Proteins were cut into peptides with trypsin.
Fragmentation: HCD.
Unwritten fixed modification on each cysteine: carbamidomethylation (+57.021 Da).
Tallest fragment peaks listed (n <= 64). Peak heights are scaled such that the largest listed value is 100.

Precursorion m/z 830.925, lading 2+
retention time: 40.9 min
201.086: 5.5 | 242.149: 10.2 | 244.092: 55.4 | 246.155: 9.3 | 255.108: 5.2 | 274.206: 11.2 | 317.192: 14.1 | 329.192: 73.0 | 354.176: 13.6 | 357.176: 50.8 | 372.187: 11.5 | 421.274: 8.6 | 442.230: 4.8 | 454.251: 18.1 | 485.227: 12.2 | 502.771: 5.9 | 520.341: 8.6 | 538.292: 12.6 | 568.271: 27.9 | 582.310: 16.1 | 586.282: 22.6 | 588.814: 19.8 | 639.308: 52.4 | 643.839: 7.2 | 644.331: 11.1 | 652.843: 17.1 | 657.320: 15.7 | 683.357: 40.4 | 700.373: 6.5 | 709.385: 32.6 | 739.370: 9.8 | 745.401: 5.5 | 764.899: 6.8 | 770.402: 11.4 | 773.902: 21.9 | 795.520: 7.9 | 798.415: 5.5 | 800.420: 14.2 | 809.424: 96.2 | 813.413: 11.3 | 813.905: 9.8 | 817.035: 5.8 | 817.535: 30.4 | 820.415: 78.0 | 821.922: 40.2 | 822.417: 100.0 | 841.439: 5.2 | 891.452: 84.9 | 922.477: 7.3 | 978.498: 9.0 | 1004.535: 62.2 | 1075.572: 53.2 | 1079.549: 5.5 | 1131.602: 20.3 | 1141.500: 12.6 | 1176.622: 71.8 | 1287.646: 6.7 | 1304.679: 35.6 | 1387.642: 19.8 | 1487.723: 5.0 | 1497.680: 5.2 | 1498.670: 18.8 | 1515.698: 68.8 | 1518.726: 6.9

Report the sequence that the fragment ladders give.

Since the precursor at m/z 830.925 has charge 2+, its neutral mass is 1659.835 Da.

Beginning at water plus a proton (19.018), read the y ions from the C-terminus:
y2 246.155: +227.137 = possibly A + R, or L/I + N, or Q + V (order not shown)
y3 317.192: +71.037 = A
y4 454.251: +137.059 = H
y5 582.310: +128.059 = Q
y6 683.357: +101.047 = T
y7 820.415: +137.058 = H
y8 891.452: +71.037 = A
y9 1004.535: +113.083 = L/I
y10 1075.572: +71.037 = A
y11 1176.622: +101.050 = T
y12 1304.679: +128.057 = Q
MH+ minus the last y ion: 356.16 = an unassigned stretch

The b series goes from the N-terminus, and its starting value is a proton (1.007):
b2 244.092: +243.085 = possibly D + Q, or E + N, or G + W (order not shown)
b3 357.176: +113.084 = L/I
b5 586.282: +229.106 = possibly Q + T (order not shown)
b6 657.320: +71.038 = A
b7 770.402: +113.082 = L/I
b8 841.439: +71.037 = A
b9 978.498: +137.059 = H
b10 1079.549: +101.051 = T

The steps fix <gap 243.085>LQTALAHTQHA<gap 227.137>, where a mass stands for residues that they leave open. Any L could be I.

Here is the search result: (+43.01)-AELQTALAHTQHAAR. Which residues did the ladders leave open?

(+43.01)-AE weighs 243.086, for the gap of 243.085.
AR weighs 227.138, for the gap of 227.137.
Total: 1659.844 Da calculated, 1659.835 Da from the precursor.

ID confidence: almost certain, 99%
Annotated peaks:
p-NH3++	822.417
y_8	891.452
y_7	820.415
y_11	1176.622
y_9	1004.535
b_2	244.092
y_10	1075.572
b_6-H2O	639.308
b_3	357.176
y_6	683.357
p-H2O++	821.922
y_12	1304.679
y_13++	709.385
b_5-H2O	568.271
b_5	586.282
y_14++	773.902
y_11++	588.814
y_4	454.251
y_12++	652.843
y_5	582.310
b_6	657.320
y_3	317.192
y_10++	538.292
b_7	770.402
y_12-NH3++	644.331
int(LQ)	242.149
y_2	246.155
b_9	978.498
y_12-H2O++	643.839
y_14-H2O++	764.899
y_12-NH3	1287.646
y_13-H2O++	700.373
y_9++	502.771
b_10	1079.549
b_8	841.439